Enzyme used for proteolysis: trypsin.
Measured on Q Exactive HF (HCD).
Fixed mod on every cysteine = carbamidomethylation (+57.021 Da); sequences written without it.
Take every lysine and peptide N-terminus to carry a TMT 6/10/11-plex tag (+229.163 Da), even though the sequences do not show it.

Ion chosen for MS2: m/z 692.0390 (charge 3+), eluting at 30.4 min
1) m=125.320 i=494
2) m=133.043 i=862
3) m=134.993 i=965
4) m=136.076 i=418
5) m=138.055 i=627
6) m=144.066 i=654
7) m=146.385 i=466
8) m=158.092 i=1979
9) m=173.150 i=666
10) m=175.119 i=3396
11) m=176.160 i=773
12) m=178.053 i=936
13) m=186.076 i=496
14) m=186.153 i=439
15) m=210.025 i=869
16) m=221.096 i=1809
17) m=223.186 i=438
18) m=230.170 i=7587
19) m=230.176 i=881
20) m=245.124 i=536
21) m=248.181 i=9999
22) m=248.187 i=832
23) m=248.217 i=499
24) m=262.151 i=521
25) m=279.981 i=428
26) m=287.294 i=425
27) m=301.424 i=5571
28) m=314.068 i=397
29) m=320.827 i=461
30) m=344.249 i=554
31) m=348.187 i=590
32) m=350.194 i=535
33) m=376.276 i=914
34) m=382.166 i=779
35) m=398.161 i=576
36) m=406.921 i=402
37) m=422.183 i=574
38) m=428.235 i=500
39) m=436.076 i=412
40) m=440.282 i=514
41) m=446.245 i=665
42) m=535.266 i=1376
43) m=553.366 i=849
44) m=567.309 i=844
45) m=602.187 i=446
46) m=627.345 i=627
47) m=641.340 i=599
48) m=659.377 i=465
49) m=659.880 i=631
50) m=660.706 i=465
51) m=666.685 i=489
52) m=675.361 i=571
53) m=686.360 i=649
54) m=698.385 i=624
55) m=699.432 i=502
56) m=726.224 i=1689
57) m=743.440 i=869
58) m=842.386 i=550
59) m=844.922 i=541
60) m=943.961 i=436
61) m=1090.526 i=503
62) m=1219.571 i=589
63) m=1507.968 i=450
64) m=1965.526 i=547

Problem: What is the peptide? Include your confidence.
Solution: RAIEREEGQLQLCSR
Confidence: 0.99
Close rivals: none

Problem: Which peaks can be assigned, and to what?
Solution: immonium C(cam) (133.043); y1-NH3 (158.092); y1 (175.119); cleaved tag (230.170); y2-NH3 (245.124); y2 (262.151); y3 (422.183); b2-NH3 (440.282); y4 (535.266); b3-NH3 (553.366); b9-NH3++ (641.340); precursor-NH3+++ (686.360); b4 (699.432); y14++ (844.922); y9 (1090.526); y10 (1219.571)

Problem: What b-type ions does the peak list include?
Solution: b4.

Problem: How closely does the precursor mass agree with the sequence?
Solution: Computed m/z 692.0390, giving 0.0 ppm error.